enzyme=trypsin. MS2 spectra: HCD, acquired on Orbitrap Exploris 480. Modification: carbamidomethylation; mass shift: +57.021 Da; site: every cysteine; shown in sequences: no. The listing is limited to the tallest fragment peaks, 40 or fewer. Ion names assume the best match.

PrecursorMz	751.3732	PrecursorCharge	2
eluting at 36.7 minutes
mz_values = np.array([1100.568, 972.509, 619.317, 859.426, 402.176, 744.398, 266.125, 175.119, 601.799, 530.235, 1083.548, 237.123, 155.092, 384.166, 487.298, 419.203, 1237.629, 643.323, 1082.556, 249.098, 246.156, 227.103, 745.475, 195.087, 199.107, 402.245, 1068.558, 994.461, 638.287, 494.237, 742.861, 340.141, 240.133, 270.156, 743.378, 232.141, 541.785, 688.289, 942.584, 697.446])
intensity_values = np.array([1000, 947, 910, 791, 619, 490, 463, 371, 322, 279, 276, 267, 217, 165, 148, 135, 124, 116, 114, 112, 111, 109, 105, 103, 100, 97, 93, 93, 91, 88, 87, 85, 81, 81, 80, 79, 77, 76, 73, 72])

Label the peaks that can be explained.
175.12 y1 | 237.12 a2 | 246.16 y2 | 266.13 int(HQ) | 384.17 b3-H2O | 402.18 b3 | 487.30 y4 | 494.24 int(HQID) | 530.24 b4 | 541.79 y9-H2O²⁺ | 619.32 y10²⁺ | 643.32 b5 | 742.86 prec-NH3²⁺ | 744.40 y6 | 859.43 y7 | 972.51 y8 | 1082.56 y9-H2O | 1083.55 y9-NH3 | 1100.57 y9 | 1237.63 y10

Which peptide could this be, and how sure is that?
TYHQIDQEQIAR
Estimated probability: 0.99
Alternatives: none

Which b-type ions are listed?
b3, b4 and b5.

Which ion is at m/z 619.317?
The identity of the m/z 619.317 peak is y10²⁺: the last 10 residues (HQIDQEQIAR), charge 2+.

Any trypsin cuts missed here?
Zero missed sites.